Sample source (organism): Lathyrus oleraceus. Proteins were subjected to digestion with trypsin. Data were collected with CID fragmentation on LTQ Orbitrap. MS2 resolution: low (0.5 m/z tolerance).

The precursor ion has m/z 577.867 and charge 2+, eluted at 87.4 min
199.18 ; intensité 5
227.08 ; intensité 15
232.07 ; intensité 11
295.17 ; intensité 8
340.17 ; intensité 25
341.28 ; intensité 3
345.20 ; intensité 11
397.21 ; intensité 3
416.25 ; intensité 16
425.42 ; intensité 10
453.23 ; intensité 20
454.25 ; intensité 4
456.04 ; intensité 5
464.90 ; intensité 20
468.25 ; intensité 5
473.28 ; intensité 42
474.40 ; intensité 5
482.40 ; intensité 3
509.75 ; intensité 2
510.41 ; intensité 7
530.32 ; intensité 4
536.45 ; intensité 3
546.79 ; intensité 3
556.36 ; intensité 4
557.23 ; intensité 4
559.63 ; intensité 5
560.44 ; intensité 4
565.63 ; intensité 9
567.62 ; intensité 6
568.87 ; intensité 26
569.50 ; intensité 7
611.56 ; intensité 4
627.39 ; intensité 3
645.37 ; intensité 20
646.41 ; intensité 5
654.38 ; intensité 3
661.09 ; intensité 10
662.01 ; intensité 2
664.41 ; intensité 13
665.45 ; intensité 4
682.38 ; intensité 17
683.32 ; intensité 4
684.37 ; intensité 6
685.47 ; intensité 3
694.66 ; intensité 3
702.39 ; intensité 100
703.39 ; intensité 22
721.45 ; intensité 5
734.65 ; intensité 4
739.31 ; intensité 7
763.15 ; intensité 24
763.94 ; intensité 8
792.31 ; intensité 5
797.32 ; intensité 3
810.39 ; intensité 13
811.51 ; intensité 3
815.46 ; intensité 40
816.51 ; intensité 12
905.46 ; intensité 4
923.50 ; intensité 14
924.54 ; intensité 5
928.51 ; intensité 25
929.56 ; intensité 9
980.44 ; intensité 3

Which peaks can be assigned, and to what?
232.07	y2
345.20	y3
416.25	y4
473.28	y5
645.37	y7
702.39	y8
815.46	y9
928.51	y10
464.90	y10++
227.08	b2
340.17	b3
453.23	b4
510.41	b5
682.38	b7
810.39	b9
923.50	b10
556.36	y6-H2O
627.39	y7-H2O
684.37	y8-H2O
797.32	y9-H2O
664.41	b7-H2O
721.45	b8-H2O
905.46	b10-H2O
199.18	a2
482.40	a5
654.38	a7
568.87	prec-H2O++
454.25	b4 isotope
474.40	y5 isotope
646.41	y7 isotope
665.45	b7-H2O isotope
683.32	b7 isotope
685.47	y8-H2O isotope
703.39	y8 isotope
811.51	b9 isotope
816.51	y9 isotope
924.54	b10 isotope
929.56	y10 isotope

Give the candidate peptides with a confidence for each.
ILILGATGAIGR
Probability: 0.99
Other candidates: nothing close

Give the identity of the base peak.
m/z 702.39 is labelled y8, which refers to the last 8 residues (GATGAIGR), charge 1+.

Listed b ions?
b2, b3, b4, b5, b7, b9 and b10.